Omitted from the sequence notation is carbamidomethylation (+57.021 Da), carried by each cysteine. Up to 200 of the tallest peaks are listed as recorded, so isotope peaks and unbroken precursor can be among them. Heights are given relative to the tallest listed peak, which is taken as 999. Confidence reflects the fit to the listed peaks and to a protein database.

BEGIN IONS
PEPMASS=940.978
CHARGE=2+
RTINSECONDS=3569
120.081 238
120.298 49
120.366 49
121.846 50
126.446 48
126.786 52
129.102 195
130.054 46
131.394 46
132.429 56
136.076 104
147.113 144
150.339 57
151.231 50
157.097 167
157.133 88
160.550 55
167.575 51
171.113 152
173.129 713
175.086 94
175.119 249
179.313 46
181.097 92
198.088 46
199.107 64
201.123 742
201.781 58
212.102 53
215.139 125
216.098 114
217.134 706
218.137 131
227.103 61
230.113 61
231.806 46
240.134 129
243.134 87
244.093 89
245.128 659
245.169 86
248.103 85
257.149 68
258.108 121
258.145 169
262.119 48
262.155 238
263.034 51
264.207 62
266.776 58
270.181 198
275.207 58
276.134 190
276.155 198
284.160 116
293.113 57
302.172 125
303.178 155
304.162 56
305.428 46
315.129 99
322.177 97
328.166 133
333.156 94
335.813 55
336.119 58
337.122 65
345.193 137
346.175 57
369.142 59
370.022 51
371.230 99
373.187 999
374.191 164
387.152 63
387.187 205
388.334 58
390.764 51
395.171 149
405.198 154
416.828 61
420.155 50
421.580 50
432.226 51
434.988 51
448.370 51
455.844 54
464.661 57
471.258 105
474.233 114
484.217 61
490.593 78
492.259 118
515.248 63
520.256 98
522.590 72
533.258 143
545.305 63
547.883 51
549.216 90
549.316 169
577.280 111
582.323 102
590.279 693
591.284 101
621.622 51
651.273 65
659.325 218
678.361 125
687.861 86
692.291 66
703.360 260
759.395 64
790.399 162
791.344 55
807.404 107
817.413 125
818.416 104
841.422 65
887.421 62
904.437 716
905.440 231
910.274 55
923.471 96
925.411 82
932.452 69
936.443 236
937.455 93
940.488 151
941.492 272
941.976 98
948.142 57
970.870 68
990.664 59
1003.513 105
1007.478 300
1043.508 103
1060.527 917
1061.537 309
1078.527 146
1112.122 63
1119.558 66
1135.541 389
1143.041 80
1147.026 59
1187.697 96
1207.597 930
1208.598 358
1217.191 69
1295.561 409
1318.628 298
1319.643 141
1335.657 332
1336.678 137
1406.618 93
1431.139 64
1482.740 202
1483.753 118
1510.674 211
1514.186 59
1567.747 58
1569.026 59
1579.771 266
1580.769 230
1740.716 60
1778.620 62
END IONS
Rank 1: SLTPFQFGVSNLGQEEK
Estimated confidence: 0.99
Molecular formula: C84H129N21O28 | Theoretical neutral mass: 1879.9316 Da | Intensity explained: 60% | Backbone bonds with an ion: 15 of 16 | Protein match: Nuclear pore complex protein Nup153 (NUP153, P49790) | Residues: 994-1010 | Organism: Homo sapiens
Peak labels: 373.187 -> internal PFQ; 1207.597 -> y11; 1060.527 -> y10; 201.123 -> b2; 904.437 -> y8; 173.129 -> a2; 217.134 -> internal PF-CO; 590.279 -> y5; 245.128 -> internal PF; 1208.598 -> y11 13C; 1335.657 -> y12; 1061.537 -> y10 13C; 1318.628 -> y12-NH3; 1579.771 -> y14; 703.360 -> y6; 120.081 -> F immonium; 905.440 -> y8 13C; 1580.769 -> y14 13C; 659.325 -> y12-H2O++; 387.187 -> y3-H2O; 1482.740 -> y13; 276.155 -> y2; 129.102 -> y1-H2O; 276.134 -> internal FQ; 258.145 -> y2-H2O; 157.097 -> internal GV; 374.191 -> internal PFQ 13C; 790.399 -> y14++; 405.198 -> y3; 171.113 -> internal LG; 147.113 -> y1; 533.258 -> y4; 328.166 -> internal TPF-H2O; 218.137 -> internal PF-CO 13C; 817.413 -> y7; 215.139 -> internal LT; 302.172 -> b3; 258.108 -> internal QE; 1483.753 -> y13 13C; 284.160 -> b3-H2O; 474.233 -> internal TPFQ; 577.280 -> internal PFQFG; 1003.513 -> y9; 818.416 -> y7 13C; 1043.508 -> y10-NH3; 591.284 -> y5 13C; 315.129 -> internal GQE; 520.256 -> internal PFQF; 333.156 -> internal QFG; 181.097 -> internal TP-H2O; 932.452 -> precursor-NH3++; 199.107 -> internal TP; 387.152 -> internal QEE; 515.248 -> y4-H2O; 887.421 -> y8-NH3; 230.113 -> internal QE-CO; 369.142 -> internal QEE-H2O; 346.175 -> internal TPF; 432.226 -> internal QFGV

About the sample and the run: Sample origin: Homo sapiens. The sample: clinical group: histologically normal; time: adult; material: monocytes; extract: basic reversed-phase peptide fractionation; method: basic reversed-phase fractionation, LTQ Orbitrap Elite; fraction: 17. The data were collected using HCD fragmentation.